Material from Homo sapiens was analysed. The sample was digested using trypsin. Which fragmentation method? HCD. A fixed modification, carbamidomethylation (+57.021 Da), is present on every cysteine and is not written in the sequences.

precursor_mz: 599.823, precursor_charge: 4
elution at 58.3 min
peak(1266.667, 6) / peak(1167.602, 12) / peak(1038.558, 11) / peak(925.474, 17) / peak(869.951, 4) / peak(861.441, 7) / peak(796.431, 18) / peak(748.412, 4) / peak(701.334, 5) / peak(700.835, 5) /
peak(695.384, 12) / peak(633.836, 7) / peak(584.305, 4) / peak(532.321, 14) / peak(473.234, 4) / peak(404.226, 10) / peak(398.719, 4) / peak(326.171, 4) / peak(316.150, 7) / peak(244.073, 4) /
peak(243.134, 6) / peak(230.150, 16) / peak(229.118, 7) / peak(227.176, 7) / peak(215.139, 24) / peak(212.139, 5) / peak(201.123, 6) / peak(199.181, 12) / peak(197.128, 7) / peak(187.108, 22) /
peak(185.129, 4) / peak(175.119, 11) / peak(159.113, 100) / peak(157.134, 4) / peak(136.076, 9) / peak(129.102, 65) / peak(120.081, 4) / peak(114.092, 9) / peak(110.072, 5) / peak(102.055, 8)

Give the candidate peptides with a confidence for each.
#1 SVEITKQDTKVELETYKQTR [near certain, 99%]

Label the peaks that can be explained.
immonium E 102.055
immonium Y 136.076
a2 159.113
y1 175.119
b2 187.108
internal IT-H2O 197.128
internal VE-CO 201.123
internal TK-H2O 212.139
internal IT 215.139
internal VE 229.118
internal TK 230.150
internal EI 243.134
b3 316.150
y6 2+ 398.719
y3 404.226
internal TKQD 473.234
y4 532.321
y9 2+ 584.305
y10 2+ 633.836
y5 695.384
y12 2+ 748.412
y6 796.431
y14-NH3 2+ 861.441
y14 2+ 869.951
y7 925.474
y8 1038.558
y9 1167.602
y10 1266.667

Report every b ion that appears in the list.
b2 and b3.